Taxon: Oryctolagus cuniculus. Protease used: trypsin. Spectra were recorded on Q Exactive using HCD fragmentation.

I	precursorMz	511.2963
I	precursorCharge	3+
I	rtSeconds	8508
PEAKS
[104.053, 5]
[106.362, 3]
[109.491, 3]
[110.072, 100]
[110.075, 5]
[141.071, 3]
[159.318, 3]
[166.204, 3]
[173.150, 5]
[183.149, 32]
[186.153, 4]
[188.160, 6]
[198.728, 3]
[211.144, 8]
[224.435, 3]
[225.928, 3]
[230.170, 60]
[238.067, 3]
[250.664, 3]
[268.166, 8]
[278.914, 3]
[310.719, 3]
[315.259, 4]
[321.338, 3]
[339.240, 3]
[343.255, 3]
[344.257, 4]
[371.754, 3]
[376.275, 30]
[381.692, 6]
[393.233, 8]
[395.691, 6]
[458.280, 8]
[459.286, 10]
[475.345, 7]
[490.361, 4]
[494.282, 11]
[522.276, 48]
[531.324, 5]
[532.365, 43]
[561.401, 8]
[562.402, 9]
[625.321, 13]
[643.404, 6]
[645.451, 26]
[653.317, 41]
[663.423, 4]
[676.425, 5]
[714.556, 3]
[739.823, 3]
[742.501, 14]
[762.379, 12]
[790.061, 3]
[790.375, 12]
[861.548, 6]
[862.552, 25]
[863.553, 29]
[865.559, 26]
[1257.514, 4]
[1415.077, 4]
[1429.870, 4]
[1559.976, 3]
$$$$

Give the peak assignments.
| m/z | ion |
|---|---|
| 110.072 | imm H |
| 230.170 | cleaved tag |
| 522.276 | b2+ |
| 532.365 | y3+ |
| 653.317 | b3+ |
| 183.149 | int(PL-CO) |
| 376.275 | y1+ |
| 645.451 | y4+ |
| 742.501 | y5+ |
| 625.321 | a3+ |
| 790.375 | b4+ |
| 762.379 | a4+ |
| 494.282 | a2+ |
| 393.233 | b1+ |
| 211.144 | int(PL) |
| 268.166 | int(PLG) |
| 475.345 | y2+ |
| 395.691 | b4++ |
| 104.053 | imm M |
| 371.754 | y5++ |

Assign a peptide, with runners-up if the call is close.
- (+229.16)-YEMHPLGVK(+229.16), probability 0.99

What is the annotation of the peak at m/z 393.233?
m/z 393.233, ion b1+, the first residue (Y), charge 1+.

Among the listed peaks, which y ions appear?
y1, y2, y3, y4 and y5.